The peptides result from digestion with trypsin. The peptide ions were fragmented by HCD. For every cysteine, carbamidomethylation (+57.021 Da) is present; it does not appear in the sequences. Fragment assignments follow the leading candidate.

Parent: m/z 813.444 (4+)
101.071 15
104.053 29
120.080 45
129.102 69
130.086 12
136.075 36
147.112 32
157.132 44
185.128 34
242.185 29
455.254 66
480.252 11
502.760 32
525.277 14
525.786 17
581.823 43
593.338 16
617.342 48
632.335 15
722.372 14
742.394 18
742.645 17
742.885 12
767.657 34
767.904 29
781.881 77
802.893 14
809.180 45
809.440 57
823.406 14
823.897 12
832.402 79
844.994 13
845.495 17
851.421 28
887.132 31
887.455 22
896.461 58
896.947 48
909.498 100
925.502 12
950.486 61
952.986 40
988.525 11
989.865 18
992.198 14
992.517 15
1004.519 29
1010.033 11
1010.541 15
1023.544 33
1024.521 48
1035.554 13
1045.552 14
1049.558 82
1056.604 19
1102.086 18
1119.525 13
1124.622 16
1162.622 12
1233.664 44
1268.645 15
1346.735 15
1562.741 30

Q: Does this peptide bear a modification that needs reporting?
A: None to report.

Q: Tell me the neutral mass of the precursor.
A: 3249.747 Da, the result of (m/z minus 1.00728) times 4.

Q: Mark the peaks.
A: 147.11 [y1 +K], 1004.52 [y9], 502.76 [y9++], 1119.53 [y10 +D], 1562.74 [y14], 781.88 [y14++], 832.40 [y15++ +T], 896.46 [y16++ +K], 952.99 [y17++ +L], 185.13 [b2 +AL], 480.25 [b5 +TGH], 593.34 [b6 +L], 722.37 [b7 +E], 851.42 [b8 +E], 950.49 [b9 +V], 1049.56 [b10 +V], 525.28 [b10++], 1162.62 [b11 +L], 581.82 [b11++], 1233.66 [b12 +A], 617.34 [b12++], 844.99 [b16++], 1035.55 [b29+++], 129.10 [y1-H2O], 130.09 [y1-NH3], 823.41 [y15-H2O++], 823.90 [y15-NH3++], 887.46 [y16-H2O++], 157.13 [a2], 809.18 [precursor-NH3++++], 242.19 [int LK], 101.07 [Imm-Q], 104.05 [Imm-M], 120.08 [Imm-F], 845.50 [b16++ M+1]

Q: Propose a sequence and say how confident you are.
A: ALTGHLEEVVLALLKTPAQFDADELRAAMK
Conf.: 99%

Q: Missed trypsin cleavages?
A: 2 missed, following K15 and R26.

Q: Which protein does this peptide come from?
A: Annexin A1 (ANXA1, P04083), residues 99 to 128.

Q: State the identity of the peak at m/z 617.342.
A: That's b12++ at m/z 617.342, in other words the first 12 residues (ALTGHLEEVVLA), charge 2+.